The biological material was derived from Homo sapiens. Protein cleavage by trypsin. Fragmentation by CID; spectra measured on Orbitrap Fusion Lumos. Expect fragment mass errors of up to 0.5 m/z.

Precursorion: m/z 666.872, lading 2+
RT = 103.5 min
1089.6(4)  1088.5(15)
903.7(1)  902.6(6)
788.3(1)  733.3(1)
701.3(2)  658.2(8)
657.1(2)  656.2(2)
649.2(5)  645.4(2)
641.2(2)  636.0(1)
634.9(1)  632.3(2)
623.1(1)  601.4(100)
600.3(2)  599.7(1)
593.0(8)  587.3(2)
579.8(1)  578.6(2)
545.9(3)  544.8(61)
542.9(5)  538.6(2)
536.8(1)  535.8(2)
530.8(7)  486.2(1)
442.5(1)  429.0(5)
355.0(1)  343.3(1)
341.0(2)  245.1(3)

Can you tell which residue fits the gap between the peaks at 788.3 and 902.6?
Taking the difference yields 114.3, in agreement with asparagine (N), residue mass 114.0.

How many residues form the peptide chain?
Its length is 9 residues.

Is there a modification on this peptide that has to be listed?
Yes. Reportable: a TMT 6/10/11-plex tag on the N-terminus.

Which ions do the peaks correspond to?
245.1: y2
632.3: y5
701.3: b4
788.3: b5
902.6: b6
1088.5: b7
903.7: b6 M+1
1089.6: b7 M+1

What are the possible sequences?
(tmt)-LQETSNWLL
Posterior probability: 99%
Lower-ranked matches: none in contention

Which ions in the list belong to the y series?
y2 and y5.